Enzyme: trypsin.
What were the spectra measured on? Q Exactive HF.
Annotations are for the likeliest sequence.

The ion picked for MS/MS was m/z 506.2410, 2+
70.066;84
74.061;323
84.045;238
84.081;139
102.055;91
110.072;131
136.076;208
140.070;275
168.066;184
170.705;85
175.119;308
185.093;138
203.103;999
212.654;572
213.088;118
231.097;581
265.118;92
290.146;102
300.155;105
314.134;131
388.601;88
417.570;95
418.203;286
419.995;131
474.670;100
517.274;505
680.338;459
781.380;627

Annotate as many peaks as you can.
74.06 = a1 | 84.05 = imm E-H2O | 102.06 = imm E | 136.08 = imm Y | 175.12 = y1 | 203.10 = a2 | 213.09 = b2-H2O | 231.10 = b2 | 265.12 = internal TY | 290.15 = y2 | 314.13 = b3-H2O | 418.20 = y3 | 517.27 = y4 | 680.34 = y5 | 781.38 = y6

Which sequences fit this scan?
TETYVQDR
Match confidence: almost certain, 99%
Alternatives: none

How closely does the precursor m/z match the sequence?
Taking 506.2407 as the calculated m/z, the error equals +0.6 ppm.

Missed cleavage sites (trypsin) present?
There are none.

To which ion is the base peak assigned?
The peak at m/z 203.103 is the ion a2, which here means the first 2 residues (TE), charge 1+, minus CO.